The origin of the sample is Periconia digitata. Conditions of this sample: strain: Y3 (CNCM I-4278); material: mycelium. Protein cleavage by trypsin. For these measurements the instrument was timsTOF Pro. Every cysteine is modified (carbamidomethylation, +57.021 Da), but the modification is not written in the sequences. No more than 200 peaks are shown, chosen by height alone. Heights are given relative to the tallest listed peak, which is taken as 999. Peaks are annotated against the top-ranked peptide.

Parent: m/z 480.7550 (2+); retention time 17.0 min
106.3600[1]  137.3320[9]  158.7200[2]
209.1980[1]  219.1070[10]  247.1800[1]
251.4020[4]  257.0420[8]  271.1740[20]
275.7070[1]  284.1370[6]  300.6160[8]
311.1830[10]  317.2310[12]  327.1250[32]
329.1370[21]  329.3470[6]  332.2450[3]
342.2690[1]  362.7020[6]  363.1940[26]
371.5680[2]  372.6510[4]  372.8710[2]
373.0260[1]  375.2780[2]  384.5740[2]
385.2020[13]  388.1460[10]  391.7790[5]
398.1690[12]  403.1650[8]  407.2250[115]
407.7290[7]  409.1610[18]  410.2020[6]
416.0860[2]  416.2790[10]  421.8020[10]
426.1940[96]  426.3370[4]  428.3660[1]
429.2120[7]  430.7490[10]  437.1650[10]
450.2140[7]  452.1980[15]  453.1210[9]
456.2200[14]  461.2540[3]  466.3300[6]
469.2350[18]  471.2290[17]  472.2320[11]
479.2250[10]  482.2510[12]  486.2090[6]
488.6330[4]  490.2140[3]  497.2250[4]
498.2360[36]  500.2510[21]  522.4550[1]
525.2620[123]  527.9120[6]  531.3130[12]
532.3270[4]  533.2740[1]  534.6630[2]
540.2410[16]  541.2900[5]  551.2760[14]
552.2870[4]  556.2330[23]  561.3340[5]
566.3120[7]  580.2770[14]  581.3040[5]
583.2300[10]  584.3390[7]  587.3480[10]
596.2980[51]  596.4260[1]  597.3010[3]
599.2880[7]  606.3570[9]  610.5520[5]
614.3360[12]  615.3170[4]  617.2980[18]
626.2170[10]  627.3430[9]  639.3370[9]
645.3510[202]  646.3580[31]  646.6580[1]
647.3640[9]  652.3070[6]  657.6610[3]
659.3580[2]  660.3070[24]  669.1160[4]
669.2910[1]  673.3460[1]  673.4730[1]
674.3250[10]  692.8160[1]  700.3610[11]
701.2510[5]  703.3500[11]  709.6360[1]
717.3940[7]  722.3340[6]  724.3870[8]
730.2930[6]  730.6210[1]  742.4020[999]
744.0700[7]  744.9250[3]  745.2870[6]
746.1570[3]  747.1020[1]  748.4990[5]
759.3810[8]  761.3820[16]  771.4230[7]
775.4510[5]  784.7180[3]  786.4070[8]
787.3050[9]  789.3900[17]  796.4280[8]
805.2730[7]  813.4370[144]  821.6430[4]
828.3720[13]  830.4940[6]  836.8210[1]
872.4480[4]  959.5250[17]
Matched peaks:
416.28,y4+
531.31,y5+
645.35,y6+
742.40,y7+
813.44,y8+
407.23,y8++
219.11,b2+
627.34,y6-H2O+
724.39,y7-H2O+
362.70,y7-H2O++
363.19,y7-NH3++
796.43,y8-NH3+
327.13,internal-PND
385.20,internal-DVVA
426.19,internal-PNDV
525.26,internal-PNDVV
596.30,internal-PNDVVA
407.73,y8++ M+1
597.30,internal-PNDVVA M+1
646.36,y6+ M+1
647.36,y6+ M+2
Assignment: FAPNDVVAK
Confidence: 99%
Chemical formula: C44H69N11O13; Calculated mass: 959.5076 Da; Mass error: -12.7 ppm; Backbone bonds with an ion: 5 of 8; Protein: Large ribosomal subunit protein eL20 domain-containing protein (PDIGIT_LOCUS12801, A0A9W4UMW8); Location: 98-106; Species: Periconia digitata; Peptide ends: one end was not made by the enzyme